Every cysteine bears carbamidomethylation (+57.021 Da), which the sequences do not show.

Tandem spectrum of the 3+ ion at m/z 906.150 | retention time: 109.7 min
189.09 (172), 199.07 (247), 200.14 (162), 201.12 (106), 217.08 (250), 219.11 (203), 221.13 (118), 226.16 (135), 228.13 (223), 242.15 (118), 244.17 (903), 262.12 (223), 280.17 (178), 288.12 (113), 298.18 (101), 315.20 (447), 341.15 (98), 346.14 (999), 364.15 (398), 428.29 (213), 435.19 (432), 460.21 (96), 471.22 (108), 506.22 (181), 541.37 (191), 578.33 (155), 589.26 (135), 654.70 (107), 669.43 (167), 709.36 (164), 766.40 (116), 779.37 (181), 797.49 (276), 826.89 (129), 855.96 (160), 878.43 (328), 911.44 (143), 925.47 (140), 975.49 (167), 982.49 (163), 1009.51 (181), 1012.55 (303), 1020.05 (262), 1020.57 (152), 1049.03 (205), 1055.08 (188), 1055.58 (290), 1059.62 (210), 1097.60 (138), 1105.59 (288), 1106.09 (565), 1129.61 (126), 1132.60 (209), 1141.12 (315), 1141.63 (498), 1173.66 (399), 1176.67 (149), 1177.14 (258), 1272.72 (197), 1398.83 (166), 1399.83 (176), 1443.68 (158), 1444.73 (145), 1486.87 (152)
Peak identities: 244.17: y(2) +PK; 315.20: y(3) +A; 428.29: y(4) +L; 541.37: y(5) +I; 669.43: y(6) +Q; 797.49: y(7) +Q; 1059.62: y(9) +YV; 1173.66: y(10) +N; 1272.72: y(11) +V; 855.96: y(15)^2; 1020.05: y(18)^2 +SQL; 1055.58: y(19)^2 +A; 1106.09: y(20)^2 +T; 1141.63: y(21)^2 +A; 1177.14: y(22)^2 +A; 217.08: b(2) +DT; 364.15: b(3) +F; 435.19: b(4) +A; 506.22: b(5) +A; 226.16: y(2)-H2O; 298.18: y(3)-NH3; 1132.60: y(21)-H2O^2; 199.07: b(2)-H2O; 346.14: b(3)-H2O; 589.26: b(6)-H2O; 189.09: a(2); 200.14: internal-VQ-CO; 219.11: internal-FA; 228.13: internal-VQ; 242.15: internal-QL
What it could be:
  DTFAATASQLHSN[Deamidated]VVNYVQQILAPK: 85%
  DTFAATASQ[Deamidated]LHSNVVNYVQQILAPK: 5%
Formula: C121H190N32O39
Calculated mass: 2715.3868 Da
Intensity explained: 61%
Protein: Aminopeptidase B (Rnpep, Q8VCT3)
Taxon: Mus musculus
Residues the ladder does not order: D1-T2, S8-L10, H11-V14, Y17-V18, P24-K25

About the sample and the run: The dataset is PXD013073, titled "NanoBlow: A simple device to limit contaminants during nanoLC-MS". Sample: Mus musculus. Conditions of this sample: material: brain tryptic digest; dose: 100 ng peptide injected. For digestion, trypsin was used. These are HCD spectra acquired on Q Exactive.